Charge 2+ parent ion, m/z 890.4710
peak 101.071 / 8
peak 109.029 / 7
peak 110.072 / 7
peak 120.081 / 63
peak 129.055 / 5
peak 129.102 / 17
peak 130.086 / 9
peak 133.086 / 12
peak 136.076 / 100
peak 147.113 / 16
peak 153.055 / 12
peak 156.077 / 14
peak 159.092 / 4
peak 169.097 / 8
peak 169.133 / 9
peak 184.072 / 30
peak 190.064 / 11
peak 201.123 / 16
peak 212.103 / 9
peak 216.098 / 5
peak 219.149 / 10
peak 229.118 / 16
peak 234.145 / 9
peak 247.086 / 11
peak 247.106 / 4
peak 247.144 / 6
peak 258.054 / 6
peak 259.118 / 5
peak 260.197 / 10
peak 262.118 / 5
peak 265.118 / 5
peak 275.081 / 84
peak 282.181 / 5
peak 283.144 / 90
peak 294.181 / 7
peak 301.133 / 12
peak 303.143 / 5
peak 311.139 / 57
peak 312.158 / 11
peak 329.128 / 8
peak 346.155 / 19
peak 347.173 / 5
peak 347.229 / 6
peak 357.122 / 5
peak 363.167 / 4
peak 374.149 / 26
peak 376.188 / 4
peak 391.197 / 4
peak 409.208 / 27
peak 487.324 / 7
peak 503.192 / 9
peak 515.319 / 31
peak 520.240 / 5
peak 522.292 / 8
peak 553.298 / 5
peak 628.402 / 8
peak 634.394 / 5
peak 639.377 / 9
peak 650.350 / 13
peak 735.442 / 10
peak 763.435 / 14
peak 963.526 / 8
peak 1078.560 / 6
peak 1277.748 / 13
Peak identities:
immonium Q: 101.071
y1-18: 129.102
y1-17: 130.086
y1: 147.113
a1: 190.064
y2: 234.145
a2: 247.086
b2: 275.081
int LPA: 282.181
int PPV: 294.181
int PVD: 312.158
a3: 346.155
y3: 347.229
b3: 374.149
int PPVD: 409.208
b4: 503.192
y5: 515.319
int PPVDI: 522.292
int PVDIQ: 553.298
y6: 628.402
y12^2: 639.377
int PPVDIQ: 650.350
y12: 1277.748
Sequences that fit:
1. (cam)-C(cam)GVEPPVDIQLPALSK (70%)
Observed mass: 1778.927 Da

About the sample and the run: The sample was sourced from Rattus norvegicus. Sample conditions: method: nanoLC-MS/MS, data-dependent acquisition, label-free. Protease used: trypsin.